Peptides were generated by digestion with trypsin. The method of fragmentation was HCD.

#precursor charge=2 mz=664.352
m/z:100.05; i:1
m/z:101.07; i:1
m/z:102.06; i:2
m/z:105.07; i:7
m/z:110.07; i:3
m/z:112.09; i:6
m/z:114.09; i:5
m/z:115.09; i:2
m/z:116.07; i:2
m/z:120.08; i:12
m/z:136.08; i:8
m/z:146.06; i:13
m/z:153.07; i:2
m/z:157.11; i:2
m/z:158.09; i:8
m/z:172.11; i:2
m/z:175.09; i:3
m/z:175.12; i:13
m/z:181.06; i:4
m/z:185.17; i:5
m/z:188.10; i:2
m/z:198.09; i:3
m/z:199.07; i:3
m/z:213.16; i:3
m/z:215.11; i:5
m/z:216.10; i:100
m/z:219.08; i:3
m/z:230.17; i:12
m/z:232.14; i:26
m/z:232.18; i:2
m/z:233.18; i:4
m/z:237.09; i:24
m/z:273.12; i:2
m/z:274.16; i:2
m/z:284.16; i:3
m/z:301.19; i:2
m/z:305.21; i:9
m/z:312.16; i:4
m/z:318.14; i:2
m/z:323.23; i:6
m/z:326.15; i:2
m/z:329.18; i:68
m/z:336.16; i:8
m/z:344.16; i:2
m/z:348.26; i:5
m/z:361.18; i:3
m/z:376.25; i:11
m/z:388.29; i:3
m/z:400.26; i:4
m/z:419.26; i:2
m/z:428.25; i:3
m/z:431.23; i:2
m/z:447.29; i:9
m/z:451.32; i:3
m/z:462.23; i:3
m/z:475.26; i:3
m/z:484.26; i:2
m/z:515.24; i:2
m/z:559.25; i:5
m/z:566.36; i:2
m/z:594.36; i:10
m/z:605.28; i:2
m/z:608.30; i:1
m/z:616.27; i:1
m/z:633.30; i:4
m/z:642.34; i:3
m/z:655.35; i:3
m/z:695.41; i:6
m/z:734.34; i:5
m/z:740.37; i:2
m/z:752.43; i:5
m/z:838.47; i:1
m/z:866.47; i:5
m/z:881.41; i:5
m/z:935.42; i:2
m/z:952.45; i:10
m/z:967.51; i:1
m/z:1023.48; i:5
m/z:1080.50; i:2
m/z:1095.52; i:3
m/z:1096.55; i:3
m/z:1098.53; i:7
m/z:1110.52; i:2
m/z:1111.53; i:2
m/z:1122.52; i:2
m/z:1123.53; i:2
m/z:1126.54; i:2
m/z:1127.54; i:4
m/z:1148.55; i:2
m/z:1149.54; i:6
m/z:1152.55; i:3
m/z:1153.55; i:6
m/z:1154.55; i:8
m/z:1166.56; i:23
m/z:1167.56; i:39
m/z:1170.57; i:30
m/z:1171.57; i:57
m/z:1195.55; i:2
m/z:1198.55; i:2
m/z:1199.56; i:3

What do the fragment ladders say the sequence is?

Precursor m/z = 664.352, charge = 2+, neutral mass = 1326.689 Da.

y series, C-terminal residue first, counted from water plus a proton (19.018):
y1 175.12: +156.10 = R
y2 232.14: +57.02 = G
y3 361.18: +129.04 = E
y4 462.23: +101.05 = T
y6 633.30: +171.07 = maybe G + N; order not shown
y7 734.34: +101.04 = T
y8 881.41: +147.07 = F
y9 952.45: +71.04 = A
What remains between the final y ion and the whole peptide (MH+)? 375.25 = A with the terminal +304.21

b series | from N-terminus | start H+ (1.007):
b1 376.25: +375.24 = A with the terminal +304.21
b2 447.29: +71.04 = A
b3 594.36: +147.07 = F
b4 695.41: +101.05 = T
b5 752.43: +57.02 = G
b6 866.47: +114.04 = N
b7 967.51: +101.04 = T
b8 1096.55: +129.04 = E
How far from the last b ion to MH+ minus water? 213.14 = maybe G + R; order not shown

The peptide [TMTpro]-AAFTGNTEGR is the match, with a theoretical mass of 1326.685 Da.

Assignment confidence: 99%
Identified fragments:
y2 232.14
y1 175.12
F immonium 120.08
b1 376.25
y9 952.45
b3 594.36
cleaved tag 305.21
b2 447.29
y1-NH3 158.09
b4 695.41
R-NH3 immonium 112.09
y2-NH3 215.11
y8 881.41
b5 752.43
b6 866.47
y7 734.34
a1 348.26
y5-NH3 559.25
y6 633.30
y4 462.23
y3 361.18
b8 1096.55
precursor-H2O 2+ 655.35
E immonium 102.06
a3 566.36
internal TGN 273.12
y9-NH3 935.42
y1-H2O 157.11
y3-NH3 344.16
b7 967.51
y6-NH3 616.27
a6 838.47